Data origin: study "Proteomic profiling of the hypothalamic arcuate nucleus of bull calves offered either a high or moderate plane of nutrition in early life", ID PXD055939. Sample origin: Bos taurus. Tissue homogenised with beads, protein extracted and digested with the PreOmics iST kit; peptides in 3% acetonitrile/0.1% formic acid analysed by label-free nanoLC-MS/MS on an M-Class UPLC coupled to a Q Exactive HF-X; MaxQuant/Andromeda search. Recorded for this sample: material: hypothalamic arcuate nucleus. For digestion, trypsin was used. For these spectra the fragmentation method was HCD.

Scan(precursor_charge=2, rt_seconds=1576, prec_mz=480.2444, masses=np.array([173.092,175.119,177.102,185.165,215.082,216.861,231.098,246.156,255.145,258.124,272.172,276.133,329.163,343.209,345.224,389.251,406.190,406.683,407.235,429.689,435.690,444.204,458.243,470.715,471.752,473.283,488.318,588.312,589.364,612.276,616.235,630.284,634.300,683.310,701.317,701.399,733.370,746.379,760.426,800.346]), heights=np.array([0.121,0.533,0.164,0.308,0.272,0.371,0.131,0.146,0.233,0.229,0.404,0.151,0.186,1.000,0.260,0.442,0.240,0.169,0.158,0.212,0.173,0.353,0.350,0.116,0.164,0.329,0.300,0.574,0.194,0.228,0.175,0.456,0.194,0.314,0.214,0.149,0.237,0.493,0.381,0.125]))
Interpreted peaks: 175.119 (y1 +R) | 246.156 (y2 +A) | 345.224 (y3 +V) | 473.283 (y4 +Q) | 588.312 (y5 +D) | 701.399 (y6 +I) | 231.098 (a2)
Call: EEIDQVAR
Certainty: secure, 99%
Close rivals: nothing close
Modified residues: none | Elemental formula: C39H66N12O16 | Calculated monoisotopic mass: 958.4720 Da | Explained intensity: 19% | Backbone bonds with an ion: 6 of 7